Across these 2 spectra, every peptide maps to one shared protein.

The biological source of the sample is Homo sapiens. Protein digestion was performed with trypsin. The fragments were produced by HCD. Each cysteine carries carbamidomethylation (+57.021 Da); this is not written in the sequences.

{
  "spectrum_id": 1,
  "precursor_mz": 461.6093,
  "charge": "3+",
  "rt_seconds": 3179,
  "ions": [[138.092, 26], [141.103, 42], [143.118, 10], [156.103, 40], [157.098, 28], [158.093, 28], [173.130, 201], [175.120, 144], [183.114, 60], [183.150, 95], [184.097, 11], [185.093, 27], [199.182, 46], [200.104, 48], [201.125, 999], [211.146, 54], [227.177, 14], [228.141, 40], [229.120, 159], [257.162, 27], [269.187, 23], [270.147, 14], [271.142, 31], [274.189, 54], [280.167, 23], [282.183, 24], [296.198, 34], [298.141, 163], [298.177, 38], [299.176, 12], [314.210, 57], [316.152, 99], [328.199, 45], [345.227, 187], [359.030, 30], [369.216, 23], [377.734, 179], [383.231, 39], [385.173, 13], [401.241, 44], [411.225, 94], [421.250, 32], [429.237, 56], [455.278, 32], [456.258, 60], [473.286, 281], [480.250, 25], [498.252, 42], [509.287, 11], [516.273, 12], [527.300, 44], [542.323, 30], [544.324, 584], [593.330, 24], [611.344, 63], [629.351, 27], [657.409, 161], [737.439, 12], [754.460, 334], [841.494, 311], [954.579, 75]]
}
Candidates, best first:
  DLSLISPLAQAVR (99%)
Assignments:
201.125  a2
544.324  y5
754.460  y7
841.494  y8
473.286  y4
345.227  y3
377.734  y7++
298.141  b3-H2O
657.409  y6
229.120  b2
175.120  y1
316.152  b3
183.150  int. PL-CO
411.225  b4-H2O
954.579  y9
611.344  b6-H2O
456.258  y4-NH3
314.210  int. LSL
429.237  b4
211.146  int. PL
274.189  y2
200.104  int. AQ
199.182  int. LI-CO
328.199  y3-NH3
401.241  a4
527.300  y5-NH3
298.177  int. ISP
296.198  int. LSL-H2O
421.250  y8++
455.278  y4-H2O
271.142  int. AQA
542.323  b5
157.098  int. SP-CO
158.093  y1-NH3
185.093  int. SP
629.351  b6
257.162  y2-NH3
282.183  int. PLA
280.167  int. ISP-H2O
369.216  int. SPLA
227.177  int. LI
737.439  y7-NH3

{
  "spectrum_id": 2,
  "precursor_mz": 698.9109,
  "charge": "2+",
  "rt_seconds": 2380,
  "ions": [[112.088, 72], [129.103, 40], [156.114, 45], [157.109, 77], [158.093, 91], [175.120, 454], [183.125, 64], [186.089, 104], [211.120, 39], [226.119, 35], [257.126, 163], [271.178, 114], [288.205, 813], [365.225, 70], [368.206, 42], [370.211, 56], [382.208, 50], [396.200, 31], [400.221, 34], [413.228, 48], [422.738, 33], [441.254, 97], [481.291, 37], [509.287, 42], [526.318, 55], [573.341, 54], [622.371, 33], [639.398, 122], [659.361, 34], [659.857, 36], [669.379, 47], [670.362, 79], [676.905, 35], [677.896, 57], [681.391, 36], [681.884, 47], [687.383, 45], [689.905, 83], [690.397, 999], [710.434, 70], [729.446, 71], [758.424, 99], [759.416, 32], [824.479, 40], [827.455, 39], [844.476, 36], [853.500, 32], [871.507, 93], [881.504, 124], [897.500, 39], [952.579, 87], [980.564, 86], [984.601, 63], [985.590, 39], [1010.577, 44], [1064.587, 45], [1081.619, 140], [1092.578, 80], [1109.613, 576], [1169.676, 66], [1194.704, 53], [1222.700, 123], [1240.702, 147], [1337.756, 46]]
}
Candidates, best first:
  RANALLANGVELR (99%)
Assignments:
690.397  precursor-NH3++
288.205  y2
1109.613  b11
175.120  y1
257.126  int. ANA
1240.702  y12
1081.619  a11
881.504  b9
1222.700  b12
639.398  b6
271.178  y2-NH3
186.089  int. AN
758.424  y7
441.254  b9++
871.507  y8
158.093  y1-NH3
952.579  a10
980.564  b10
689.905  precursor-H2O++
1092.578  b11-NH3
670.362  y6-NH3
157.109  y1-H2O
112.088  R-NH3 immonium
710.434  b7
1169.676  y11
984.601  y9
370.211  int. ANAL
526.318  b5
573.341  y5
1194.704  a12
413.228  b4
669.379  y6-H2O
687.383  y6
509.287  b5-NH3
824.479  b8
211.120  b2-NH3
400.221  y3-NH3
622.371  b6-NH3
853.500  y8-H2O
396.200  b4-NH3

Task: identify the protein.
Tumor necrosis factor (TNF, P01375).

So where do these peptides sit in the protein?
DLSLISPLAQAVR (66-78), RANALLANGVELR (108-120).

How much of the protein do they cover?
26 of 233 amino acid residues (11%).